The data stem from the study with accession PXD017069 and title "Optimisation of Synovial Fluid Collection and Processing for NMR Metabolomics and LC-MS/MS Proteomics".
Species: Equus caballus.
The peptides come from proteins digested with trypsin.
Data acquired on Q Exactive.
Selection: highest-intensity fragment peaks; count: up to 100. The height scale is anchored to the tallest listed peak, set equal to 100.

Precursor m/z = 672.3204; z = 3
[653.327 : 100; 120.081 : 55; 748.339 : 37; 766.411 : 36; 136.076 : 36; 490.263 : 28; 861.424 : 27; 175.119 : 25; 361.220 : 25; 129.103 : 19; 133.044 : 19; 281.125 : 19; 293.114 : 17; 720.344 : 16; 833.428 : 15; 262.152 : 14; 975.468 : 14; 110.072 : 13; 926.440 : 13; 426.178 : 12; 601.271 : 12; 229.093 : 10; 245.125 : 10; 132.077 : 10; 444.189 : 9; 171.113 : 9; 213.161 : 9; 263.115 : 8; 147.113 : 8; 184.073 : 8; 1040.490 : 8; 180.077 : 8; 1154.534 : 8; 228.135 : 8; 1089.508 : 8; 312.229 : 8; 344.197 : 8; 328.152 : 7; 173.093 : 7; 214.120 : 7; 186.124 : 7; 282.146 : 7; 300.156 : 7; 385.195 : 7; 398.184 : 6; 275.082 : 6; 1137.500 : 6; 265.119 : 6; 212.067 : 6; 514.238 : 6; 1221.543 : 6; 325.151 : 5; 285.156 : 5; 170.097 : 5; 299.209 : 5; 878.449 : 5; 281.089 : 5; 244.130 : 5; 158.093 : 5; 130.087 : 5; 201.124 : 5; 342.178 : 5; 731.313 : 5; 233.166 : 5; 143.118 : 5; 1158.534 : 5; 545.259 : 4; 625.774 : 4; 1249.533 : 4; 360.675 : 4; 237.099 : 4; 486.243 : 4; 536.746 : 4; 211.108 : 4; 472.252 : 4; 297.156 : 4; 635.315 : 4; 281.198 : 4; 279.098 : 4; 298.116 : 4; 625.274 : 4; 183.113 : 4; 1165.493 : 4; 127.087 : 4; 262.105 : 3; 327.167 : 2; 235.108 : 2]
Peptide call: NNRESFLNNC[+57.0215]IYEVSR [very high, 99%]
Formula: C84H131N27O29S; Monoisotopic mass: 2013.9327 Da; Precursor mass error: +3.3 ppm; Matched intensity: 69%; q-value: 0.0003; From protein: Afamin (AFM, F7B3I5); Position in protein: 153-168; Neutral mass: 2013.939 Da; Order not fixed by the main ion series: none
Marked peaks:
ion	m/z
imm. F	120.081
imm. C(cam)	133.044
imm. Y	136.076
y1-NH3+	158.093
y1+	175.119
b2-NH3+	212.067
LN internal	228.135
b2+	229.093
SF internal	235.108
y2-NH3+	245.125
y2+	262.152
YE-CO internal	265.119
NC[+57.0215] internal	275.082
YE internal	293.114
y5++	327.167
LNN internal	342.178
y3-NH3+	344.197
y3+	361.220
b3+	385.195
y4-H2O+	472.252
a4+	486.243
y4+	490.263
b4+	514.238
b9-NH3++	536.746
b9++	545.259
b5+	601.271
b10++	625.274
b10++ isotope	625.774
y5-H2O+	635.315
y5+	653.327
a6+	720.344
b6-NH3+	731.313
b6+	748.339
y6+	766.411
a7+	833.428
b7+	861.424
y7+	926.440
b8+	975.468
y8+	1040.490
b9+	1089.508
y9-NH3+	1137.500
y9+	1154.534
a10+	1221.543
b10+	1249.533